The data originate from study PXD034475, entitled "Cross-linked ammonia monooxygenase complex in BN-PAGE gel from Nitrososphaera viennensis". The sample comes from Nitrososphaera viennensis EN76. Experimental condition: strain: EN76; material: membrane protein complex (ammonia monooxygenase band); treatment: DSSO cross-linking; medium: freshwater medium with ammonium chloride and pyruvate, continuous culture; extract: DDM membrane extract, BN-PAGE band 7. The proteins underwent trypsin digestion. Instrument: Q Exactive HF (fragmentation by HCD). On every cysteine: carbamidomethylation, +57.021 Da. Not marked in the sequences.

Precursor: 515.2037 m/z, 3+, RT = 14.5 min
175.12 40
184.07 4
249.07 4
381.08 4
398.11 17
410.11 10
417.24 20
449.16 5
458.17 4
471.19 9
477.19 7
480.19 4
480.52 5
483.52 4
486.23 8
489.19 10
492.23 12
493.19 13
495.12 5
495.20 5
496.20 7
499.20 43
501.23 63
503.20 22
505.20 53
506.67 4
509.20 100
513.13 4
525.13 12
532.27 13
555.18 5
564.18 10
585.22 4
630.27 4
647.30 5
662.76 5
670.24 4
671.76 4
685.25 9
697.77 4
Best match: GGSGGGGGESRDDIER with a calcium ion in place of two protons (+37.947 Da) (unlocalised)
Est. probability: 40%
Precursor neutral mass: 1542.589 Da
Peak assignments:
175.12 40 y1
184.07 4 b3-18
249.07 4 unassigned
381.08 4 unassigned
398.11 17 unassigned
410.11 10 unassigned
417.24 20 y3
449.16 5 b11^2+
458.17 4 unassigned
471.19 9 unassigned
477.19 7 y14^3+
480.19 4 unassigned
480.52 5 unassigned
483.52 4 unassigned
486.23 8 unassigned
489.19 10 unassigned
492.23 12 unassigned
493.19 13 unassigned
495.12 5 unassigned
495.20 5 unassigned
496.20 7 y15^3+
499.20 43 unassigned
501.23 63 unassigned
503.20 22 unassigned
505.20 53 unassigned
506.67 4 b12^2+
509.20 100 precursor-18^3+
513.13 4 unassigned
525.13 12 unassigned
532.27 13 y4
555.18 5 b13-18^2+
564.18 10 b13^2+
585.22 4 unassigned
630.27 4 y5-17
647.30 5 y5
662.76 5 y13-18^2+
670.24 4 unassigned
671.76 4 y13^2+
685.25 9 b15^2+
697.77 4 unassigned